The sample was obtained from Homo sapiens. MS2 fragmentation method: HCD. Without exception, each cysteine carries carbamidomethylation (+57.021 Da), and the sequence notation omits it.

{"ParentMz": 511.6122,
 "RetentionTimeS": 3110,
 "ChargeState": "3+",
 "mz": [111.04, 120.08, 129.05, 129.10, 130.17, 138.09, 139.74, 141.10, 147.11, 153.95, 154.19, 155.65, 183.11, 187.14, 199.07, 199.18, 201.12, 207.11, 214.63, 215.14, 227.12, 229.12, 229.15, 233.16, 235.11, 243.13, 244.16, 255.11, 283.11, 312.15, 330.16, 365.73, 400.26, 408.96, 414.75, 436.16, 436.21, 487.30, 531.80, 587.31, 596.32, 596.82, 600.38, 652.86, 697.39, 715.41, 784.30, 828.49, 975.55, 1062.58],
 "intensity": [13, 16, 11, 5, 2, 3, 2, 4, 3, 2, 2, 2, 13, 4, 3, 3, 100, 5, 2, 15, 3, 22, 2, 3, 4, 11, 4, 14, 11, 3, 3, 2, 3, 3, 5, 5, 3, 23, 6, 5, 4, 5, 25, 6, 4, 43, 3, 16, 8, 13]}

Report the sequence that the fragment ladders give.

The neutral mass calculated from the precursor m/z 511.6122 and charge 3+ is 1531.815 Da.

Start at 19.018 (water plus a proton) and follow the y series from the C-terminus:
y1 147.11: +128.09 = K
y2 244.16: +97.05 = P
y3 400.26: +156.10 = R
y4 487.30: +87.04 = S
y5 600.38: +113.08 = L/I
y6 715.41: +115.03 = D
y7 828.49: +113.08 = L/I
y8 975.55: +147.06 = F
y9 1062.58: +87.03 = S
The gap from the last y ion to the whole peptide (MH+) is 470.24, which corresponds to a gap, left open

Result: <470.24>SFLDLSRPK, incomplete where a mass is shown. I and L are not distinguished.

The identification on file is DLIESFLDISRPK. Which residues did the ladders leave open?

- DLIE: calculated 470.238, observed 470.24
Whole peptide: calculated 1531.825 Da, measured 1531.815.

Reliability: 99%
Annotated peaks:
y1 147.11
y2 244.16
y3 400.26
y4 487.30
y5 600.38
y6 715.41
y7 828.49
y7²⁺ 414.75
y8 975.55
y9 1062.58
y9²⁺ 531.80
y10²⁺ 596.32
y11²⁺ 652.86
b2 229.12
y1-H2O 129.10
y6-H2O 697.39
y10-H2O²⁺ 587.31
a2 201.12
int. SF-CO 207.11
int. IE-CO 215.14
int. SF 235.11
int. IE 243.13
int. IES-H2O 312.15
int. IES 330.16
F immonium 120.08
y10²⁺ iso1 596.82